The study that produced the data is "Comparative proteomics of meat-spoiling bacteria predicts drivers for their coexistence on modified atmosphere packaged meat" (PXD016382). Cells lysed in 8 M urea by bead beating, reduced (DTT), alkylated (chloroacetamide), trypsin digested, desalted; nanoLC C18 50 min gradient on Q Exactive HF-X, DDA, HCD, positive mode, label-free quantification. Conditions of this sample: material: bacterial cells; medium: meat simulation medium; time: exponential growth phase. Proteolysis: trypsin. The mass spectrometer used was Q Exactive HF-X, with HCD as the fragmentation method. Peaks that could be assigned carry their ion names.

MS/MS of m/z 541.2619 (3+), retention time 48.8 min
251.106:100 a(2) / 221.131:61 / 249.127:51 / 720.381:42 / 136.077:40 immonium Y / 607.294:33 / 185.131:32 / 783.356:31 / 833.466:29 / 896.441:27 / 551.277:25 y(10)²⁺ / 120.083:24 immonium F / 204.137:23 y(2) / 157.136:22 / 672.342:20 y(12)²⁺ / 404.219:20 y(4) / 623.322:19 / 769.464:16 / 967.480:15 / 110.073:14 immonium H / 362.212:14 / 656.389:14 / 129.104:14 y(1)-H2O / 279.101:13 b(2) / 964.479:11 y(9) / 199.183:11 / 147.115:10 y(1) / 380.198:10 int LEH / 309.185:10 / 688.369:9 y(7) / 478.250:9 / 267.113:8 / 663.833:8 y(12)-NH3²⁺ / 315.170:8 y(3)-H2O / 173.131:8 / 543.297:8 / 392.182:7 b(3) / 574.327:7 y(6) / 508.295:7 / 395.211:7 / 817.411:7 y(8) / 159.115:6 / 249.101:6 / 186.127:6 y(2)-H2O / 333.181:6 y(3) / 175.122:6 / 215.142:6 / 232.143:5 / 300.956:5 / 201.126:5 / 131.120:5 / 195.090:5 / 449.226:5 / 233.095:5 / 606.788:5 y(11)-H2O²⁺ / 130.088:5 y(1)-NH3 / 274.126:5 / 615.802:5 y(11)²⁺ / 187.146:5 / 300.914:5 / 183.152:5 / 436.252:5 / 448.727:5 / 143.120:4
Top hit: DYLEHFENGLAEGK 99%
PTMs: none
Theoretical neutral mass: 1620.7420 Da
Precursor error: +13.5 ppm
Intensity explained: 41%
Bond coverage: 11 of 13
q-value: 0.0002
Taxon: Carnobacterium maltaromaticum
Observed mass: 1620.764 Da
Order not shown by the fragments: D1-Y2, G9-L10
Likely co-fragmented peptide: IALC[Carbamidomethyl]DLYGR, 2+, precursor 540.79. Ions: 175.122 -> y(1) | 185.131 -> b(2) | 232.143 -> y(2) | 395.211 -> y(3) | 508.295 -> y(4) | 623.322 -> y(5) | 783.356 -> y(6) | 896.441 -> y(7) | 967.480 -> y(8)